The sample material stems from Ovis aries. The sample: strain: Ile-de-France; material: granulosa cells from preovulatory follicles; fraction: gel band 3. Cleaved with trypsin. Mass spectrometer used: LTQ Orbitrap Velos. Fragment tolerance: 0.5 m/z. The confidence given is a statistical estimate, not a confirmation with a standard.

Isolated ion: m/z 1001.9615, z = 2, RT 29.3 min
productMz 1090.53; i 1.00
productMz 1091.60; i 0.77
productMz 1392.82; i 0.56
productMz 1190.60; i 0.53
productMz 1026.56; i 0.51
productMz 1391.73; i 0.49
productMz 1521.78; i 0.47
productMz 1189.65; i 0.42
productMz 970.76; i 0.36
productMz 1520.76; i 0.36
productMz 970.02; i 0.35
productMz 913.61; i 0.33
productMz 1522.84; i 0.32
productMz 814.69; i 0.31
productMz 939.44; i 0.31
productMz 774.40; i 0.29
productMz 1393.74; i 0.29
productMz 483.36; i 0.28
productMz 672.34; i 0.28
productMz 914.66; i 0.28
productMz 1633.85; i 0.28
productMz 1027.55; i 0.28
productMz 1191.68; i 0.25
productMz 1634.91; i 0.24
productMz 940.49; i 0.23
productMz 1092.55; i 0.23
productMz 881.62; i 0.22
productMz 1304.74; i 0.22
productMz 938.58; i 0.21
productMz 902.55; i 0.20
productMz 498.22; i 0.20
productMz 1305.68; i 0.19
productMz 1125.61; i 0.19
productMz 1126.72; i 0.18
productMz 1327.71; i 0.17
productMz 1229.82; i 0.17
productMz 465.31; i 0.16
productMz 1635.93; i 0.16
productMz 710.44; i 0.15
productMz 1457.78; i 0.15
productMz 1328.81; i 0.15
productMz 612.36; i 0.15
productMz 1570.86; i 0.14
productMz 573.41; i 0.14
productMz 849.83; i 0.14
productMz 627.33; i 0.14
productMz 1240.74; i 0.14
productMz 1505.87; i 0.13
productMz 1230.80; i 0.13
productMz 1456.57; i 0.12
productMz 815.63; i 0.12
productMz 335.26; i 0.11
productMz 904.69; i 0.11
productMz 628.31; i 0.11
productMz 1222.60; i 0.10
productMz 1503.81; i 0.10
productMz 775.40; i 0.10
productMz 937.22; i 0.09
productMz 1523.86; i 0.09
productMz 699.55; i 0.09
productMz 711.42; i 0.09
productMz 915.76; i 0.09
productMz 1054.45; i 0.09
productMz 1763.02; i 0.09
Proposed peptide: IQKLESDVSTQM[Oxidation]EYC[Carbamidomethyl]R - 0.99
Modified residues: oxidation on M12 and carbamidomethylation on C15; Molecular formula: C82H135N23O31S2; Theoretical neutral mass: 2001.9136 Da; Precursor mass error: -2.6 ppm; Stretches of unproven order: I1-Q2, S9-T10, C15-R16
Assigned peaks: y8 = 1090.53; y8 13C = 1091.60; y11 = 1391.73; y9 = 1189.65; y12 = 1520.76; b8 = 913.61; b7 = 814.69; y5 = 774.40; b4 = 483.36; y13 = 1633.85; y13 13C = 1634.91; y14²⁺ = 881.62; y10 = 1304.74; y6 = 902.55; y3 = 498.22; y10 13C = 1305.68; b11 = 1229.82; b5 = 612.36; y4 = 627.33; b13 = 1505.87; b11 13C = 1230.80; b7 13C = 815.63; y2 = 335.26; y12-NH3 = 1503.81; y5 13C = 775.40; b6 = 699.55